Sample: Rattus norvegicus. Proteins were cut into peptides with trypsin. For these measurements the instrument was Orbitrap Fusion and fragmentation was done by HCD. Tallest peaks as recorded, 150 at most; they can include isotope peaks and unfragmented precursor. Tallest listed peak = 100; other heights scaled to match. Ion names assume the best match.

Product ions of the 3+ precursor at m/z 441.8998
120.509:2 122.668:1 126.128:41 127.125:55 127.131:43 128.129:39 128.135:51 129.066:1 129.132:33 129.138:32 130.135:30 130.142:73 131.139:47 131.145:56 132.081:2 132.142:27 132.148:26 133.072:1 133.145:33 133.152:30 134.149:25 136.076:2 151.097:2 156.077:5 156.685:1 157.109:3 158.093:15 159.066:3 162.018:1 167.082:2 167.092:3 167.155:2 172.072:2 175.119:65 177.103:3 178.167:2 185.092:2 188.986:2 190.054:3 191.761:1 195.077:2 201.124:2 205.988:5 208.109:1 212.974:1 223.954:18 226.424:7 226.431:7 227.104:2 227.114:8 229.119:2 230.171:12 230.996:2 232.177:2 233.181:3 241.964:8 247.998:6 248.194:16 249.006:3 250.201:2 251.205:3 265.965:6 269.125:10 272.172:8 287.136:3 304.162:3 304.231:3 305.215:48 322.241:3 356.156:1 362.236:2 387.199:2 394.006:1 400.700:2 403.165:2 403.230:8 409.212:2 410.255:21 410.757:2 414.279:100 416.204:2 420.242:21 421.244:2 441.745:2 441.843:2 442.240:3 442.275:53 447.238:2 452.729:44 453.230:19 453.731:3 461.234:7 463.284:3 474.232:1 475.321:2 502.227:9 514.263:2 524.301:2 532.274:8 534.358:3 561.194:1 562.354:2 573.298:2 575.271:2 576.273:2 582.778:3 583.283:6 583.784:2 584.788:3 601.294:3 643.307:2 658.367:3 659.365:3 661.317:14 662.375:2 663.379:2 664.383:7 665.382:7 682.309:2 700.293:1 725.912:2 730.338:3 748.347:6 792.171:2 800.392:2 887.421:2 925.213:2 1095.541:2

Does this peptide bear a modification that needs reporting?
The answer is yes: a TMTpro tag on the N-terminus.

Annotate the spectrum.
| m/z | ion |
|---|---|
| 175.119 | y(1) +R |
| 304.162 | y(2) +E |
| 403.230 | y(3) +V |
| 532.274 | y(4) +E |
| 661.317 | y(5) +E |
| 409.212 | y(6)(2+) +R |
| 452.729 | y(7)(2+) +S |
| 420.242 | b(1) +(+304.21)-D |
| 663.379 | b(3) +SR |
| 461.234 | b(5)(2+) +EE |
| 157.109 | y(1)-H2O |
| 158.093 | y(1)-NH3 |
| 287.136 | y(2)-NH3 |
| 514.263 | y(4)-H2O |
| 643.307 | y(5)-H2O |
| 800.392 | y(6)-NH3 |
| 400.700 | y(6)-NH3(2+) |
| 887.421 | y(7)-NH3 |
| 502.227 | int SREE |
| 305.215 | intact tag |
| 126.128 | reporter |
| 127.125 | reporter |
| 127.131 | reporter |
| 128.129 | reporter |
| 128.135 | reporter |
| 129.132 | reporter |
| 129.138 | reporter |
| 130.135 | reporter |
| 130.142 | reporter |
| 131.139 | reporter |
| 131.145 | reporter |
| 132.142 | reporter |
| 132.148 | reporter |
| 133.145 | reporter |
| 133.152 | reporter |
| 134.149 | reporter |
| 421.244 | b(1) 13C |
| 453.230 | y(7)(2+) 13C |
| 453.731 | y(7)(2+) 13C2 |

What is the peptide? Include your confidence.
- (+304.21)-DSREEVER (0.99)

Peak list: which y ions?
y1, y2, y3, y4, y5, y6 and y7.

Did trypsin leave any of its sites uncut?
Total missed: 1 (after R3).

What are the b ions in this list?
b1, b3 and b5.